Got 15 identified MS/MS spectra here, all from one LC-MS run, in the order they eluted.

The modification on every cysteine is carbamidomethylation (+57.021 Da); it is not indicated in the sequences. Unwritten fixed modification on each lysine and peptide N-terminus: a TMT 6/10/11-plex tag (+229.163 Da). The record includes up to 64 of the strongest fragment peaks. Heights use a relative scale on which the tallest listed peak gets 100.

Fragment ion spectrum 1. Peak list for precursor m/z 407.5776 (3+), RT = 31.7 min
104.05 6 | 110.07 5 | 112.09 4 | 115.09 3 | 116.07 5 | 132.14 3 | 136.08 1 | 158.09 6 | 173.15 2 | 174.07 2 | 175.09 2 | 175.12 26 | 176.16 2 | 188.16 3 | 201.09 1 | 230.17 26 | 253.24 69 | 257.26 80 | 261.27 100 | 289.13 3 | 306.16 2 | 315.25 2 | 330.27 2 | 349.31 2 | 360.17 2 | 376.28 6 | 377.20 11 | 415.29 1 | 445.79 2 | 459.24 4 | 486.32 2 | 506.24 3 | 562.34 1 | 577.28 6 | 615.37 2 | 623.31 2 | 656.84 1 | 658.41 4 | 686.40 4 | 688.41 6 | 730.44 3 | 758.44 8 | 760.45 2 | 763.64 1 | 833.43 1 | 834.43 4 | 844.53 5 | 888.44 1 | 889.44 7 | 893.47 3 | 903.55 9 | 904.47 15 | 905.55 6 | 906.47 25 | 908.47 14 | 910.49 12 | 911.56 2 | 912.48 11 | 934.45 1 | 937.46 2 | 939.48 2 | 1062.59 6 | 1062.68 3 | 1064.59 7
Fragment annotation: 175.12 (y1 +R), 306.16 (y2 +M), 377.20 (y3 +A), 506.24 (y4 +E), 577.28 (y5 +A), 844.53 (b4), 158.09 (y1-NH3), 289.13 (y2-NH3), 360.17 (y3-NH3), 104.05 (imm(M)), 112.09 (imm(R-NH3)), 230.17 (cleaved tag)
Proposed peptide: GKAEAMR - 90%
Bonds covered: 5 of 6
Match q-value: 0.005

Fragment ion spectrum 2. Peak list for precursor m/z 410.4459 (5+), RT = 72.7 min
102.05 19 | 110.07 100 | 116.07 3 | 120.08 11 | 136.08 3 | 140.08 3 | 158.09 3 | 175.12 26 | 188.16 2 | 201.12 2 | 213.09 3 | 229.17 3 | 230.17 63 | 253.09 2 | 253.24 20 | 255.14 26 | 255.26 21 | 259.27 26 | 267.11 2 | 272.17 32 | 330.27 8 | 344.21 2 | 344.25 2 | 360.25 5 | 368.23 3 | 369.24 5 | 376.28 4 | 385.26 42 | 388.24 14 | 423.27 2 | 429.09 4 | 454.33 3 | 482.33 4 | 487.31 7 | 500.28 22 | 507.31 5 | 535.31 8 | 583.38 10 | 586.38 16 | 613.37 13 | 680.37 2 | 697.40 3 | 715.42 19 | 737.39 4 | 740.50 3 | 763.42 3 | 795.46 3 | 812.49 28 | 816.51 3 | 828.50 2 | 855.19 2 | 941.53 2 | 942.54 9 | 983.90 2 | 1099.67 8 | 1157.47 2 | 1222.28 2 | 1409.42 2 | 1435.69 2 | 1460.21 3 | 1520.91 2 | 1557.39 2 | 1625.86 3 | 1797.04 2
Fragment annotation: 175.12 (y1 +R), 272.17 (y2 +P), 385.26 (y3 +I), 500.28 (y4 +D), 613.37 (y5 +L), 1099.67 (y7 +EK), 812.49 (b5), 158.09 (y1-NH3), 255.14 (y2-NH3), 368.23 (y3-NH3), 482.33 (b2-NH3), 583.38 (b3-NH3), 795.46 (b5-NH3), 213.09 (PD internal), 253.09 (DH internal), 267.11 (HE internal), 487.31 (EK internal), 586.38 (KLD internal), 715.42 (EKLD internal), 102.05 (imm(E)), 110.07 (imm(H)), 230.17 (cleaved tag)
Proposed peptide: RITPDHEKLDIPR - 99%
Bonds covered: 7 of 12
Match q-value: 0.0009
From protein: Hemicentin (MGAL_10B052986, A0A8B6GHQ6)
Protein positions: 3919-3931

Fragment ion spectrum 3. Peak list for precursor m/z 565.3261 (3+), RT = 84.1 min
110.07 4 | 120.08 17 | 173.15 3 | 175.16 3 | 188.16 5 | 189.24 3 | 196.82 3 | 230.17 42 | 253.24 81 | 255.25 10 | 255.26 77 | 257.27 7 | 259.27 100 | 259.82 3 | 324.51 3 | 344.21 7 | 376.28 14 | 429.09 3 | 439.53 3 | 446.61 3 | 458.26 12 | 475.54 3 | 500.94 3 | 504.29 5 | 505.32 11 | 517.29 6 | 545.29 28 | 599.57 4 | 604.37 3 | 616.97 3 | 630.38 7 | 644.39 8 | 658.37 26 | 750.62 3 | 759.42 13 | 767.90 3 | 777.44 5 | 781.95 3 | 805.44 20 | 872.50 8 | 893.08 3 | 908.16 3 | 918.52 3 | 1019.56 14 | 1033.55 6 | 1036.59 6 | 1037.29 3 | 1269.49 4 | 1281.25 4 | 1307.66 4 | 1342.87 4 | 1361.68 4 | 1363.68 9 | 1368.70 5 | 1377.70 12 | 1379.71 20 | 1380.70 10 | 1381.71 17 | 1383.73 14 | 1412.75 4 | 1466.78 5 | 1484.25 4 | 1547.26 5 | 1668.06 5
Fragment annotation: 376.28 (y1 +K), 505.32 (y2 +E), 344.21 (b1 +N), 458.26 (b2 +N), 545.29 (b3 +S), 658.37 (b4 +I), 805.44 (b5 +F), 918.52 (b6 +I), 1033.55 (b7 +D), 644.39 (y3-NH3), 759.42 (y4-NH3), 872.50 (y5-NH3), 1019.56 (y6-NH3), 517.29 (a3), 630.38 (a4), 120.08 (imm(F)), 230.17 (cleaved tag)
Proposed peptide: NNSIFIDREK - 99%
Bonds covered: 9 of 9
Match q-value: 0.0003

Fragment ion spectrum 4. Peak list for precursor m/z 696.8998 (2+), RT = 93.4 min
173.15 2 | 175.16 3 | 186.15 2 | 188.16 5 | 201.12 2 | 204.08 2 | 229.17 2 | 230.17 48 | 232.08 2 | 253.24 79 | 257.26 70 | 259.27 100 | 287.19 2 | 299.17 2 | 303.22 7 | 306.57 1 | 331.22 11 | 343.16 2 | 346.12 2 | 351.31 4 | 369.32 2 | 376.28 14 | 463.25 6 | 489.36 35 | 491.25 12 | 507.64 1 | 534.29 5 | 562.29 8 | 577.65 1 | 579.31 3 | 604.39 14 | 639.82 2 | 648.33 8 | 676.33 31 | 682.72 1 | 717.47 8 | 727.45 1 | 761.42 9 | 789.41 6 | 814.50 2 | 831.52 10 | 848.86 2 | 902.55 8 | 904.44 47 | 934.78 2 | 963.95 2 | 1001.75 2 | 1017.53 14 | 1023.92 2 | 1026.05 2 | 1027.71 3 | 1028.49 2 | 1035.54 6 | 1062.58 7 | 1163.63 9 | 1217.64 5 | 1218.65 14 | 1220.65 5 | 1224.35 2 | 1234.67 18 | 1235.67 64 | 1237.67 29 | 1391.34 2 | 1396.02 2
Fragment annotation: 376.28 (y1 +K), 489.36 (y2 +L), 604.39 (y3 +D), 717.47 (y4 +I), 831.52 (y5 +N), 902.55 (y6 +A), 1062.58 (y7 +C), 331.22 (b1 +T), 491.25 (b2 +C), 562.29 (b3 +A), 676.33 (b4 +N), 789.41 (b5 +I), 904.44 (b6 +D), 1017.53 (b7 +L), 303.22 (a1), 463.25 (a2), 534.29 (a3), 648.33 (a4), 761.42 (a5), 299.17 (ANI internal), 343.16 (NID internal), 346.12 (CAN internal), 230.17 (cleaved tag)
Proposed peptide: TCANIDLK - 99%
Bonds covered: 7 of 7
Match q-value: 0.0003
From protein: SCO-spondin (MGAL_10B040589, A0A8B6DPQ0)
Protein positions: 1011-1018

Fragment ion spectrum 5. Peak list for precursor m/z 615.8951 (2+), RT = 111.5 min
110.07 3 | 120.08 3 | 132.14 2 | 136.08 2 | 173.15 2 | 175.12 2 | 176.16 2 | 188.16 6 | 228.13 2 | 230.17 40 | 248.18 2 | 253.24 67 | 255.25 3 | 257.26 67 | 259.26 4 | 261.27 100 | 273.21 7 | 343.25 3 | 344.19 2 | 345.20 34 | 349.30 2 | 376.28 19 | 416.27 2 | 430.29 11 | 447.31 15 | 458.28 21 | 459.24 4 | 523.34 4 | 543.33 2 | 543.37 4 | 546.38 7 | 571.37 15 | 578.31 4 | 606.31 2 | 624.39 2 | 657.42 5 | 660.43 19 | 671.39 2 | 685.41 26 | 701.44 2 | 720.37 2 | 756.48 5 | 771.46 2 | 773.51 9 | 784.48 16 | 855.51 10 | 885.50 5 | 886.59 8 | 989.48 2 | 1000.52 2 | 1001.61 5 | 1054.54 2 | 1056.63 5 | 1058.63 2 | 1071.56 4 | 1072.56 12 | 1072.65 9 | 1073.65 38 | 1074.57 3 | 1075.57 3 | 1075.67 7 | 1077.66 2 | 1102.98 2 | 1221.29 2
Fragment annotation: 376.28 (y1 +K), 447.31 (y2 +A), 546.38 (y3 +V), 660.43 (y4 +N), 773.51 (y5 +I), 886.59 (y6 +L), 345.20 (b1 +D), 458.28 (b2 +L), 571.37 (b3 +I), 685.41 (b4 +N), 784.48 (b5 +V), 855.51 (b6 +A), 756.48 (y5-NH3), 430.29 (a2), 543.37 (a3), 657.42 (a4), 230.17 (cleaved tag)
Proposed peptide: DLINVAK - 99%
Bonds covered: 6 of 6
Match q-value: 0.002
From protein: rRNA 2'-O-methyltransferase fibrillarin (MGAL_10B073723, A0A8B6ENU1)
Protein positions: 194-200

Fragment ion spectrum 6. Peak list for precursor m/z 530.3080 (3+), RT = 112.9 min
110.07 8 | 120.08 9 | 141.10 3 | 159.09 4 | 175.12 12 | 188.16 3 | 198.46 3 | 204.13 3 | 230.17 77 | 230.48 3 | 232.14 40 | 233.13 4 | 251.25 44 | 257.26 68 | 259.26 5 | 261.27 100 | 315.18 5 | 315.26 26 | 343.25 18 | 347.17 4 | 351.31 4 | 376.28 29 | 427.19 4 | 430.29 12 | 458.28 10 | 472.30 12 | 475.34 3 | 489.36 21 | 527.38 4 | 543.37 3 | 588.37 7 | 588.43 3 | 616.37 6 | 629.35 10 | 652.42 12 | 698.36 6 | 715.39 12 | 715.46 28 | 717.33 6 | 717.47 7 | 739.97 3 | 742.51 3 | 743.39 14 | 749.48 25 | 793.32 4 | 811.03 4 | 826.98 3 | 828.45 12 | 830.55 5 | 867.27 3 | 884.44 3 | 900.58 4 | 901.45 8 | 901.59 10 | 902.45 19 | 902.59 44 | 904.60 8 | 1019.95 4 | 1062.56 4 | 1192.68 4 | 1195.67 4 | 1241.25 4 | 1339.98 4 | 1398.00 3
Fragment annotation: 376.28 (y1 +K), 489.36 (y2 +L), 652.42 (y3 +Y), 749.48 (y4 +P), 343.25 (b1 +I), 458.28 (b2 +D), 629.35 (b4 +NG), 743.39 (b5 +N), 315.26 (a1), 430.29 (a2), 715.39 (a5), 230.17 (cleaved tag)
Proposed peptide: IDNGNPPYLK - 99%
Bonds covered: 8 of 9
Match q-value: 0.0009

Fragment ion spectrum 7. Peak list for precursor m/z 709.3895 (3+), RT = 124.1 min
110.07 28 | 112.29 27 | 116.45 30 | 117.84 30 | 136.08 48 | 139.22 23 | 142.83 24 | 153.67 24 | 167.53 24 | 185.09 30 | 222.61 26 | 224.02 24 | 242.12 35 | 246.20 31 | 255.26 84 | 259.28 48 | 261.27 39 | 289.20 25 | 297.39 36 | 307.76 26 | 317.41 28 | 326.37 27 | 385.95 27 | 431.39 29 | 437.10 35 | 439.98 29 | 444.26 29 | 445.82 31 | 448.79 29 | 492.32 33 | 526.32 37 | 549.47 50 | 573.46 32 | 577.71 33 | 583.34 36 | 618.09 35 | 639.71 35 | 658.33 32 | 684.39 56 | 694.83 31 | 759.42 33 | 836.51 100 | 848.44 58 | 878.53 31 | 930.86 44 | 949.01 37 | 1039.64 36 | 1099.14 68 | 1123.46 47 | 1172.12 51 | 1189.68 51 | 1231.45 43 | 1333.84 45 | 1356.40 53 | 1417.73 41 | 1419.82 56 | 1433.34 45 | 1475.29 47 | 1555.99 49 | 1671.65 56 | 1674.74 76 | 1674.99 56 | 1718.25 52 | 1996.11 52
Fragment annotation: 836.51 (y5), 526.32 (b4), 583.34 (b5 +G), 684.39 (b6 +T), 136.08 (imm(Y))
Proposed peptide: APGAGTYNVTEPSIYK - 90%
Bonds covered: 4 of 15
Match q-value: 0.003
From protein: Outer dense fiber protein 3 (MGAL_10B080979, A0A8B6DGA0)
Protein positions: 176-191

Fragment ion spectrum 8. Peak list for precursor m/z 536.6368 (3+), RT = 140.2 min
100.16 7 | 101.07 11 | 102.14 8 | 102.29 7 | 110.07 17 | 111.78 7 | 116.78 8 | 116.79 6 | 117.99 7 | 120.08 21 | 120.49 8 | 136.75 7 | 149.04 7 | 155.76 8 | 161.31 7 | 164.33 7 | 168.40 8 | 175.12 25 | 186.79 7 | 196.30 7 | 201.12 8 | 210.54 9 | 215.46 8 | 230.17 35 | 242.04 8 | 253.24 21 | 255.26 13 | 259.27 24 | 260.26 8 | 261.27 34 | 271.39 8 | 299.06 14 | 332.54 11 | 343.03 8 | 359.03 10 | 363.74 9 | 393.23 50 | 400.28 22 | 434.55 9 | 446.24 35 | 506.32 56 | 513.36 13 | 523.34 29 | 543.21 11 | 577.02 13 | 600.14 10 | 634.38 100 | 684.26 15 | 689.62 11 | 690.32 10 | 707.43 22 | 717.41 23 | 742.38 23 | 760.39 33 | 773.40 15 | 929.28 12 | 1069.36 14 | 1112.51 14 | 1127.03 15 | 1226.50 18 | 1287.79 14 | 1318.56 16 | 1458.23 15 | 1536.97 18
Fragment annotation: 175.12 (y1 +R), 446.24 (y4 +AAE), 760.39 (y7 +NSI), 393.23 (b1 +Y), 506.32 (b2 +L), 634.38 (b3 +Q), 742.38 (y7-H2O), 717.41 (b4-H2O), 101.07 (imm(Q)), 230.17 (cleaved tag)
Proposed peptide: YLQTLNSIAAER - 98%
Bonds covered: 6 of 11
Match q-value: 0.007

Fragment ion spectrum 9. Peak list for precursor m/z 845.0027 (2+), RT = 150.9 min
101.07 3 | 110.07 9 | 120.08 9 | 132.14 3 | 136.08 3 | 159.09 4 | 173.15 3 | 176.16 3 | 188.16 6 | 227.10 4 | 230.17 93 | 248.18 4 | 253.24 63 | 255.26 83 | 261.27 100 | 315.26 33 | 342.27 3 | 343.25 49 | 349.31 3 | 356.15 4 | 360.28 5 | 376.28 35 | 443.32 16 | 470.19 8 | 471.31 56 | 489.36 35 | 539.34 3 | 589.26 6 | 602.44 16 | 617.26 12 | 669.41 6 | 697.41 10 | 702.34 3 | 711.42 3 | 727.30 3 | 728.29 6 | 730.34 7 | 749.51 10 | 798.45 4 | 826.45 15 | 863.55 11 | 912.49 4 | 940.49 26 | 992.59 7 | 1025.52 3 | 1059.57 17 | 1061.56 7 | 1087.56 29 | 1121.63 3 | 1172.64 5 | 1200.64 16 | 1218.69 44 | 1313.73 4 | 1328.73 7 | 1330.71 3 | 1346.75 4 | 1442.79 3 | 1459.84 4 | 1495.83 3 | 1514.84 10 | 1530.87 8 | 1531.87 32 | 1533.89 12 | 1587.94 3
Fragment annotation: 376.28 (y1 +K), 489.36 (y2 +L), 602.44 (y3 +I), 749.51 (y4 +F), 863.55 (y5 +N), 992.59 (y6 +E), 1121.63 (y7 +E), 1218.69 (y8 +P), 1346.75 (y9 +Q), 343.25 (b1 +L), 471.31 (b2 +Q), 697.41 (b4 +PE), 826.45 (b5 +E), 940.49 (b6 +N), 1087.56 (b7 +F), 1200.64 (b8 +I), 1313.73 (b9 +L), 315.26 (a1), 443.32 (a2), 669.41 (a4), 798.45 (a5), 1059.57 (a7), 227.10 (PE internal), 356.15 (PEE internal), 470.19 (PEEN internal), 617.26 (PEENF internal), 730.34 (PEENFI internal), 101.07 (imm(Q)), 120.08 (imm(F)), 230.17 (cleaved tag)
Proposed peptide: LQPEENFILK - 99%
Bonds covered: 9 of 9
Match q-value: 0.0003

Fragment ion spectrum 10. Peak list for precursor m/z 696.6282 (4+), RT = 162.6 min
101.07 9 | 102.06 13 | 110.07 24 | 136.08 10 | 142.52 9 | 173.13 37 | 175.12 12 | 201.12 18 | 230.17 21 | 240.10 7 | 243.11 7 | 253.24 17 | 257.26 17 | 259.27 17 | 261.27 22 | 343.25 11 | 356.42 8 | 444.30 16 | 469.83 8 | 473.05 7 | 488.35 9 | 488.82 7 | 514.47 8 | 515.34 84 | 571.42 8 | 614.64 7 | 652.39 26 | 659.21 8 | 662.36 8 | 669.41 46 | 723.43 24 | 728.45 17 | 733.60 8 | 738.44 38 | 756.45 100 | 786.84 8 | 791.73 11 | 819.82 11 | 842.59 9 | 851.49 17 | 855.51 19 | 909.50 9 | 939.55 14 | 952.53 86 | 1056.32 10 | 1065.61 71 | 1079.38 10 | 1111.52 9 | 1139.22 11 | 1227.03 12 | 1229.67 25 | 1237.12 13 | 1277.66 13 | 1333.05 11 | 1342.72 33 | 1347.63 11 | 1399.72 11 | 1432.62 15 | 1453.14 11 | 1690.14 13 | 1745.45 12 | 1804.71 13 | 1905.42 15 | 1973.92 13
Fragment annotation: 175.12 (y1 +R), 652.39 (y5), 723.43 (y6 +A), 851.49 (y7 +Q), 952.53 (y8 +T), 1065.61 (y9 +L), 1342.72 (y11 +NY), 343.25 (b1 +I), 444.30 (b2 +T), 515.34 (b3 +A), 669.41 (b5 +PG), 756.45 (b6 +S), 855.51 (b7 +V), 738.44 (b6-H2O), 728.45 (a6), 173.13 (VT-CO internal), 201.12 (VT internal), 243.11 (QN internal), 101.07 (imm(Q)), 102.06 (imm(E)), 110.07 (imm(H)), 136.08 (imm(Y)), 230.17 (cleaved tag)
Proposed peptide: ITAPGSVTVEEQNYLTQAHNLLR - 99%
Bonds covered: 13 of 22
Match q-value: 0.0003
From protein: SCP domain-containing protein (MGAL_10B089594, A0A8B6ETA0)
Protein positions: 362-384

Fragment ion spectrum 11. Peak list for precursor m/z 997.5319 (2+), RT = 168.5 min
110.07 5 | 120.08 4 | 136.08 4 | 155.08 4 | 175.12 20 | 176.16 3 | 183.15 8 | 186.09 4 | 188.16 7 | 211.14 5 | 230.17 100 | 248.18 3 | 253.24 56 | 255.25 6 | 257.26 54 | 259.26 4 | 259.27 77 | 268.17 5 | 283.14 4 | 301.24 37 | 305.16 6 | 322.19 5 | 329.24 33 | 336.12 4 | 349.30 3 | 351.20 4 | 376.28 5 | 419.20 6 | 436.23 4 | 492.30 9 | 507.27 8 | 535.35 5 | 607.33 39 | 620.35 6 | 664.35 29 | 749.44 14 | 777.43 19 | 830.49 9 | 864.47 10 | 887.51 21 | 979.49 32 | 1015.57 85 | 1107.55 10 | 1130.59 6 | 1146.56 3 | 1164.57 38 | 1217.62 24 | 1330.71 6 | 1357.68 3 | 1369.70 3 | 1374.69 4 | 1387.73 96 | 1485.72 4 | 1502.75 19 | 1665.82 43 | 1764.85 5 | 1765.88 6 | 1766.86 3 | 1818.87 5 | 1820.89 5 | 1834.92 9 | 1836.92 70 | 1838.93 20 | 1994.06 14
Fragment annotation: 175.12 (y1 +R), 322.19 (y2 +F), 436.23 (y3 +N), 507.27 (y4 +A), 620.35 (y5 +L), 830.49 (y7 +PL), 887.51 (y8 +G), 1015.57 (y9 +Q), 1130.59 (y10 +D), 1217.62 (y11 +S), 1330.71 (y12 +I), 1387.73 (y13 +G), 1502.75 (y14 +D), 1665.82 (y15 +Y), 329.24 (b1 +V), 492.30 (b2 +Y), 607.33 (b3 +D), 664.35 (b4 +G), 777.43 (b5 +I), 864.47 (b6 +S), 979.49 (b7 +D), 1107.55 (b8 +Q), 1164.57 (b9 +G), 305.16 (y2-NH3), 419.20 (y3-NH3), 1146.56 (b9-H2O), 1357.68 (b11-NH3), 301.24 (a1), 749.44 (a5), 1994.06 (precursor), 155.08 (GP internal), 183.15 (PL-CO internal), 186.09 (QG internal), 211.14 (PL internal), 268.17 (GPL internal), 283.14 (QGP internal), 336.12 (YDG internal), 120.08 (imm(F)), 136.08 (imm(Y)), 230.17 (cleaved tag)
Proposed peptide: VYDGISDQGPLLANFR - 99%
Bonds covered: 14 of 15
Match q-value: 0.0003
From protein: CUB domain-containing protein (MGAL_10B088625, A0A8B6EH01)
Protein positions: 185-200

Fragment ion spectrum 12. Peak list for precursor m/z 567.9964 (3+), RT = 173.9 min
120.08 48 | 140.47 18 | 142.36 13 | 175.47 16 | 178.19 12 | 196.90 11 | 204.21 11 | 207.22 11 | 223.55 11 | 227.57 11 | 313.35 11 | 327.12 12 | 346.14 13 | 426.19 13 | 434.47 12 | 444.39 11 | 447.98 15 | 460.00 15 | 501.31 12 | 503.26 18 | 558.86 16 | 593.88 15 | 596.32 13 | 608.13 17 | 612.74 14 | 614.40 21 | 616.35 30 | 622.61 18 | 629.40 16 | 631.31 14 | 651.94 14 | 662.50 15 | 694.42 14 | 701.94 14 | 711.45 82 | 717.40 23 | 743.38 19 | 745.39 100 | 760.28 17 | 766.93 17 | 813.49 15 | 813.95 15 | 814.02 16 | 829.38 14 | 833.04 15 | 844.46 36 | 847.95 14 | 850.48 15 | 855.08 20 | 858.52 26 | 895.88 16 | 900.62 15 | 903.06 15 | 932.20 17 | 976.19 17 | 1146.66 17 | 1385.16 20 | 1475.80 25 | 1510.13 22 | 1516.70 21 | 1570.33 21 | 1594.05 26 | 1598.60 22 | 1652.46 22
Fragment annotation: 501.31 (y5), 614.40 (y6 +I), 711.45 (y7 +P), 858.52 (y8 +F), 503.26 (b3 +SEG), 616.35 (b4 +I), 745.39 (b5 +E), 844.46 (b6 +V), 694.42 (y7-NH3), 717.40 (a5), 120.08 (imm(F))
Proposed peptide: SEGIEVFPIGIGVR - 99%
Bonds covered: 7 of 13
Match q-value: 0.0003
From protein: Collagen, type VI, alpha (MGAL_10B022863, A0A8B6H779)
Protein positions: 1772-1785

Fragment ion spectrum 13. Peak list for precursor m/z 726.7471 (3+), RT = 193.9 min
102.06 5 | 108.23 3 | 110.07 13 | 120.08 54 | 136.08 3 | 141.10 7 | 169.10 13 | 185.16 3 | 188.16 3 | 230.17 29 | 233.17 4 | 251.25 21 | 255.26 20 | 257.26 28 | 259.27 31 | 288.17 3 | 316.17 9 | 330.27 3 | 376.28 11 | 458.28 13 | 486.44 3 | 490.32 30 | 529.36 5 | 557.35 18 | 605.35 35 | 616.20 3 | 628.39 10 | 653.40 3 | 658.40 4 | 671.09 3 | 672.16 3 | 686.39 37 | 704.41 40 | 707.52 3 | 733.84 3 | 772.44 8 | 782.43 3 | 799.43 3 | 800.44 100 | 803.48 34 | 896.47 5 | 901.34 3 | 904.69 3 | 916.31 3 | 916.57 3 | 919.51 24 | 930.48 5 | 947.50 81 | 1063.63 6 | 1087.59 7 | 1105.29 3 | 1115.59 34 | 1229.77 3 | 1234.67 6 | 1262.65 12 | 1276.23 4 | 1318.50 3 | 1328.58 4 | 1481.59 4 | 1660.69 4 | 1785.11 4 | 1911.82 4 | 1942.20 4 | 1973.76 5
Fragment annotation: 376.28 (y1 +K), 490.32 (y2 +N), 605.35 (y3 +D), 704.41 (y4 +V), 803.48 (y5 +V), 916.57 (y6 +I), 1063.63 (y7 +F), 458.28 (b2 +VE), 557.35 (b3 +V), 686.39 (b4 +E), 800.44 (b5 +N), 947.50 (b6 +F), 1115.59 (b8 +PA), 1262.65 (b9 +F), 782.43 (b5-H2O), 930.48 (b6-NH3), 529.36 (a3), 658.40 (a4), 772.44 (a5), 919.51 (a6), 1087.59 (a8), 1234.67 (a9), 141.10 (PA-CO internal), 169.10 (PA internal), 316.17 (FPA internal), 102.06 (imm(E)), 120.08 (imm(F)), 230.17 (cleaved tag)
Proposed peptide: VEVENFPAFIVVDNK - 99%
Bonds covered: 12 of 14
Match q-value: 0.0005
From protein: fumarate hydratase (MGAL_10B058932, A0A8B6CSE8)
Protein positions: 156-170

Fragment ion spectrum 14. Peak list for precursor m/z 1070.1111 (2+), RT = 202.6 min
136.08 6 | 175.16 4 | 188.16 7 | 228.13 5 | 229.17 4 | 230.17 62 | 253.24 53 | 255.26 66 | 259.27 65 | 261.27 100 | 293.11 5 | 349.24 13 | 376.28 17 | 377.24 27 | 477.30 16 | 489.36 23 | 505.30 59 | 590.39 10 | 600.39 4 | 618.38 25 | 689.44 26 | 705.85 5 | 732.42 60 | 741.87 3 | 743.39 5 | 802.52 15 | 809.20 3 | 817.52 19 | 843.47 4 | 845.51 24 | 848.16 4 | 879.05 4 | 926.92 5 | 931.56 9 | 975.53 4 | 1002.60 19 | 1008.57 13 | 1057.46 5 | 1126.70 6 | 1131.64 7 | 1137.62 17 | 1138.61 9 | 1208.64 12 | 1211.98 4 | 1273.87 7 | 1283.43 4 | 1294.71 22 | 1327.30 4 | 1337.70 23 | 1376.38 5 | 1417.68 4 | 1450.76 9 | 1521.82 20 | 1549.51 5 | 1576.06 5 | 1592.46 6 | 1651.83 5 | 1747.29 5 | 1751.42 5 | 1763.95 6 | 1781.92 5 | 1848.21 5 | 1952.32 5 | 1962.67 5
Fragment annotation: 376.28 (y1 +K), 489.36 (y2 +L), 689.44 (y4 +AE), 802.52 (y5 +I), 931.56 (y6 +E), 1002.60 (y7 +A), 1131.64 (y8 +E), 1294.71 (y9 +Y), 377.24 (b1 +F), 505.30 (b2 +Q), 618.38 (b3 +I), 732.42 (b4 +N), 845.51 (b5 +I), 1008.57 (b6 +Y), 1137.62 (b7 +E), 1208.64 (b8 +A), 1337.70 (b9 +E), 1450.76 (b10 +I), 1521.82 (b11 +A), 1763.95 (b13 +EL), 600.39 (y3-H2O), 349.24 (a1), 477.30 (a2), 590.39 (a3), 817.52 (a5), 228.13 (IN internal), 293.11 (YE internal), 136.08 (imm(Y)), 230.17 (cleaved tag)
Proposed peptide: FQINIYEAEIAELK - 99%
Bonds covered: 13 of 13
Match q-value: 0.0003
From protein: Uncharacterized protein (MGAL_10B077567, A0A8B6HIW0)
Protein positions: 256-269

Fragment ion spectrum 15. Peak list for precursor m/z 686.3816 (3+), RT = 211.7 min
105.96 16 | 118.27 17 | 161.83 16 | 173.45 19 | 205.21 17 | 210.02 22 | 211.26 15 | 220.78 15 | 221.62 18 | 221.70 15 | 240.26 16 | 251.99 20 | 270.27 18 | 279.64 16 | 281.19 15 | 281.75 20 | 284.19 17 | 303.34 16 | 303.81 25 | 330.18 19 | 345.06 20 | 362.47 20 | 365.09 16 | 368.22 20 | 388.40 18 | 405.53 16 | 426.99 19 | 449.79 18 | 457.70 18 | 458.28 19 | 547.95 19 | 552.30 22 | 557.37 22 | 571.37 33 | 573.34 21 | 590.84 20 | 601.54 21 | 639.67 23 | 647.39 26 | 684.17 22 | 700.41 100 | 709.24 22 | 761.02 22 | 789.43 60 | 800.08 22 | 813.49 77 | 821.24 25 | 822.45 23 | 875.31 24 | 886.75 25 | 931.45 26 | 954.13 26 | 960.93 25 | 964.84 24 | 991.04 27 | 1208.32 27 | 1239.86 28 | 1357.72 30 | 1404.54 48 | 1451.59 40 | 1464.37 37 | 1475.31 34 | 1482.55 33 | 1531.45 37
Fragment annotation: 789.43 (y6), 1357.72 (y11), 458.28 (b2 +EV), 571.37 (b3 +I), 700.41 (b4 +E), 813.49 (b5 +L)
Proposed peptide: EVIELPLMNPELFQR - 90%
Bonds covered: 5 of 14
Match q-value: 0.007

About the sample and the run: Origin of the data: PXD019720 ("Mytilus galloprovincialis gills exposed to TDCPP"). Sample from Mytilus galloprovincialis. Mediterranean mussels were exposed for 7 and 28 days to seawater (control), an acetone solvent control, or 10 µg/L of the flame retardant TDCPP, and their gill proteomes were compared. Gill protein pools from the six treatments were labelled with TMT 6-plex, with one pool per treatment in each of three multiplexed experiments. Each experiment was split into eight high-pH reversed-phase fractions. Recorded for this sample: run type: fraction series; material: gills; mixed conditions: control, solvent control (acetone) and TDCPP 10 µg/L at 7 and 28 days; extract: high pH reversed-phase peptide fraction; fraction: fraction 5. Cleaved with trypsin. Instrument used: LTQ Orbitrap Elite.